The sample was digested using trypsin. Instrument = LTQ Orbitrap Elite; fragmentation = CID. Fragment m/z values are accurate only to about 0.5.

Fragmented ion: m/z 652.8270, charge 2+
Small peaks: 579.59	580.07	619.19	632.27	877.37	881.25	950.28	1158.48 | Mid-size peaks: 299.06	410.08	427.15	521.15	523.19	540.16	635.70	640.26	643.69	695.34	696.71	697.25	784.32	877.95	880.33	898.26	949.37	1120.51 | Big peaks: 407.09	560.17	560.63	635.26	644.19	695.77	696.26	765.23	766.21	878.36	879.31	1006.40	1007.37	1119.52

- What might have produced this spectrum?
  GQLGALDENPYK
Match confidence: 0.99

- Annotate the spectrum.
  1006.40: y9
878.36: y7
765.23: y6
560.17: y10^2
644.19: precursor-H2O^2
1007.37: y9 iso1
1119.52: y10
766.21: y6 iso1
879.31: y7 iso1
407.09: y3
949.37: y8
299.06: b3
523.19: b6-NH3
1120.51: y10 iso1
540.16: b6
521.15: y4
427.15: b5
410.08: b5-NH3
898.26: b9
784.32: b8
950.28: y8 iso1
1158.48: b11
632.27: y5-H2O

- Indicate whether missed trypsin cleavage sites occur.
  None present.